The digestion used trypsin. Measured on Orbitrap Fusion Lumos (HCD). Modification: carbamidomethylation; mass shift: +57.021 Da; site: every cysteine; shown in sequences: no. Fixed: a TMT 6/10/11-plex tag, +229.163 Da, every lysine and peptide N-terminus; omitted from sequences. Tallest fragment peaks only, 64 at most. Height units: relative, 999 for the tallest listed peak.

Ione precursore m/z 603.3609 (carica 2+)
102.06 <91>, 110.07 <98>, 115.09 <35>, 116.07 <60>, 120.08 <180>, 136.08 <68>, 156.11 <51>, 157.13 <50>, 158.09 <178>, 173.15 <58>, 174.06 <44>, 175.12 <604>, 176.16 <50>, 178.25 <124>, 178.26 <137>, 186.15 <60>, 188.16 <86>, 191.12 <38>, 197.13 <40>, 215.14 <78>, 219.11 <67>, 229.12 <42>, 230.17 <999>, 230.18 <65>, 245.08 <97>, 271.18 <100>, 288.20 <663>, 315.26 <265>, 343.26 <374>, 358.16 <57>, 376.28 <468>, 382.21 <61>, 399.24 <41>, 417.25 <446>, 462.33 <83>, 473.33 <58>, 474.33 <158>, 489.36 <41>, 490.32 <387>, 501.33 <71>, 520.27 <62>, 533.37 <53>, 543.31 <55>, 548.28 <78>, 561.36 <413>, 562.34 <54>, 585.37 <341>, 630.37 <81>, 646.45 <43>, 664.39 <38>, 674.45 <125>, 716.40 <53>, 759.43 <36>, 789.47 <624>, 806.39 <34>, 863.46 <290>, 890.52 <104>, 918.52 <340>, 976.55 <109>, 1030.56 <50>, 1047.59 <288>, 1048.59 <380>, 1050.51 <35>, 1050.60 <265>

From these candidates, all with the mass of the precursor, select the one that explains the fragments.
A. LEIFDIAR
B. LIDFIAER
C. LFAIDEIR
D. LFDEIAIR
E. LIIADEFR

Option: C; peptide: LFAIDEIR. How many b and y ions does each candidate match? 3 for A, 3 for B, 11 for C, 7 for D and 3 for E.

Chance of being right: 99%
Ion assignments: immonium E 102.06 | immonium F 120.08 | y1-NH3 158.09 | y1 175.12 | int FA-CO 191.12 | int FA 219.11 | int ID 229.12 | cleaved tag 230.17 | int DE 245.08 | y2-NH3 271.18 | y2 288.20 | a1 315.26 | b1 343.26 | int IDE 358.16 | y3-H2O 399.24 | y3 417.25 | a2 462.33 | b2 490.32 | a3 533.37 | b3 561.36 | a4 646.45 | b4 674.45 | y6 716.40 | b5 789.47 | y7 863.46 | a6 890.52 | b6 918.52